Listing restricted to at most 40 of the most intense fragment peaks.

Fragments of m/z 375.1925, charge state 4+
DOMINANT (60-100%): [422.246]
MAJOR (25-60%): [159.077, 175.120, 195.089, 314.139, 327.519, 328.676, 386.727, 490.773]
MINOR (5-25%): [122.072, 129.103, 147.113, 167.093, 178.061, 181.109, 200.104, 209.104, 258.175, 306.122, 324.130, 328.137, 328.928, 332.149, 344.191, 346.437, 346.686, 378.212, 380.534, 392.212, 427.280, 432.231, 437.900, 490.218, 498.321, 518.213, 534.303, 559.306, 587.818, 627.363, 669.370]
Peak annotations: [(159.077, "a2+"), (167.093, "int HG-CO"), (175.120, "y1+"), (181.109, "int AH-CO"), (195.089, "int HG"), (200.104, "int AQ"), (209.104, "int AH"), (258.175, "y4++"), (306.122, "b3-H2O+"), (324.130, "b3+"), (327.519, "y8+++"), (328.137, "b6++"), (328.676, "y11++++"), (328.928, "y11++++ isotope"), (332.149, "int HGH"), (346.437, "y12++++"), (378.212, "y6-NH3++"), (386.727, "y6++"), (392.212, "y10+++"), (422.246, "y7++"), (427.280, "y3-NH3+"), (437.900, "y11+++"), (490.218, "a5+"), (490.773, "y8++"), (498.321, "y4-NH3+"), (518.213, "b5+"), (559.306, "y9++"), (587.818, "y10++"), (627.363, "y5-NH3+")]
Best candidate: DAHGHHAQEALRR
Chance of being right: 0.99
Formula: C61H96N26O19
Theoretical neutral mass: 1496.7345 Da
Precursor error: +4.3 ppm
Share of listed intensity explained: 84%
Backbone bonds with an ion: 9 of 12
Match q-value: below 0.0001
Order taken from the database: Q8-E9, A10-R12

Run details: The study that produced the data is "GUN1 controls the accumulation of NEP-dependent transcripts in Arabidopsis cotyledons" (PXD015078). Source organism: Arabidopsis thaliana. Sample details: strain: Col-0; genotype: wild type; material: seedlings (cotyledons); treatment: lincomycin; time: 6 days after sowing; extract: soluble protein fraction. Digestion enzyme: trypsin. Mass spectrometer used: Q Exactive.